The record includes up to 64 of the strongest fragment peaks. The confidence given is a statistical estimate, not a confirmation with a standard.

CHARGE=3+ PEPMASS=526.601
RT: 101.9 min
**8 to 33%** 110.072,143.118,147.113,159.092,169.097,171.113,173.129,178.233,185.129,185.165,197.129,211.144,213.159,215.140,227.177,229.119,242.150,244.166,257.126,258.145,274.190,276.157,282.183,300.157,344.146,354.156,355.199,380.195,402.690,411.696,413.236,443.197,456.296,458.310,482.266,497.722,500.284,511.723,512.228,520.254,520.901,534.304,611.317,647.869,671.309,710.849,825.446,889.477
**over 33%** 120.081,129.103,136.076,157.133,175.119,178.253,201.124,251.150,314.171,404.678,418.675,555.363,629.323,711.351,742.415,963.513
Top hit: VEDMLTFLEQQPK, probability 99%
Modifications: none | Cleavages seen: 8 of 12 | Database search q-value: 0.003
Assignments: 120.081 Imm-F, 629.323 y5+, 742.415 y6+, 201.124 a2+, 129.103 y1-H2O+, 244.166 y2+, 889.477 y7+, 500.284 y4+, 344.146 b3+, 147.113 y1+, 671.309 b6-H2O+, 611.317 y5-H2O+, 355.199 y3-NH3+, 229.119 b2+

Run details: In terms of species, the sample is from Moorella thermoacetica ATCC 39073. The sample: strain: ATCC 39073. Enzyme used for proteolysis: trypsin. Instrument: Orbitrap Fusion Lumos (fragmentation by HCD).